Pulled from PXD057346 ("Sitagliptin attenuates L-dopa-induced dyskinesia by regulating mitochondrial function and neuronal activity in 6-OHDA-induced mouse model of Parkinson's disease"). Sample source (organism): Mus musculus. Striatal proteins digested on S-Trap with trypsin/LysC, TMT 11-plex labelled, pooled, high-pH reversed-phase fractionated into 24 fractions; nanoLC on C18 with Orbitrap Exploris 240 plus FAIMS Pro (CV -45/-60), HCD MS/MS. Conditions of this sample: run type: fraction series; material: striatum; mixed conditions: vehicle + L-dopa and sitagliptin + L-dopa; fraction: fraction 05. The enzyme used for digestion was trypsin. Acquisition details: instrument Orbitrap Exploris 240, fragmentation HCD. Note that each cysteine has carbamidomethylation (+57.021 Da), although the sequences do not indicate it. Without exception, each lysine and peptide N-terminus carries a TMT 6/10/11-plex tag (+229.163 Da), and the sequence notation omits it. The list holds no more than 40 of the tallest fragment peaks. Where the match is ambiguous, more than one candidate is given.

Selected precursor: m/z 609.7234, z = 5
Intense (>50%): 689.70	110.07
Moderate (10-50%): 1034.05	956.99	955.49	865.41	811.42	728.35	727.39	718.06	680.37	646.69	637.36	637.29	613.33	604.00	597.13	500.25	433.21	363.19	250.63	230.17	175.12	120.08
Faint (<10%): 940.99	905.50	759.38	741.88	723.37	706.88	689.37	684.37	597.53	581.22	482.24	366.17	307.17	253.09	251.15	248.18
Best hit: YEDIKSKEEQELHDIHSTR 99%
Mods: only the fixed ones; Chemical formula: C124[13C]12H217N32[15N]3O43; Precursor error: -12.4 ppm; Cleavages seen: 10 of 18; Source protein: Neuronal membrane glycoprotein M6-a (Gpm6a, P35802); Location: 251-269; Taxon: Mus musculus; Stretches of unproven order: Y1-D3, I4-E9, S17-T18
Peak labels:
H immonium 110.07
y1 175.12
intact tag 230.17
y4(2+) 250.63
LH internal 251.15
HD internal 253.09
y5(2+) 307.17
y3 363.19
LHD internal 366.17
y7(2+) 433.21
y4-18 482.24
y4 500.25
b9(3+) 604.00
y5 613.33
b3 637.29
b10(3+) 646.69
b11(3+) 689.70
b12(3+) 727.39
y6 728.35
b14(3+) 811.42
y7 865.41
b9(2+) 905.50
b11(2+) 1034.05